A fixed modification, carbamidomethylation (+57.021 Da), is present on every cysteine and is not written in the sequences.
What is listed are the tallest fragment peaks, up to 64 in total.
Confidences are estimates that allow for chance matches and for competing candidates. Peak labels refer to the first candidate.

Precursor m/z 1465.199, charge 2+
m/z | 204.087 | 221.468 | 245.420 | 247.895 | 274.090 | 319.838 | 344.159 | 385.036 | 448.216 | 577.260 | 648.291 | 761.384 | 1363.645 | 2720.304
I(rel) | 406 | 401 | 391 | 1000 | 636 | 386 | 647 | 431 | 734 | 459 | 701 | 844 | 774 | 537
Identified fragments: y3 +WDK 448.216, y4 +E 577.260, y5 +A 648.291, y6 +L 761.384, y12 1363.645
Plausible peptides: {"SESLSPYTTWLSTISDTDALLAEWDK": 0.60}
Neutral mass: 2928.383 Da

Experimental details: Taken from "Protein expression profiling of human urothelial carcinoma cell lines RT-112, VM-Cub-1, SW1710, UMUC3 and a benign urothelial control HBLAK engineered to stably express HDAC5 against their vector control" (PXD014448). Organism: Homo sapiens. Sample details: strain: VM-CUB-1; material: cultured cells; genotype: empty vector control; health: urothelial carcinoma; medium: DMEM GlutaMAX with 10% fetal calf serum. Proteins were proteolysed with trypsin. Recorded with HCD fragmentation (instrument: Q Exactive).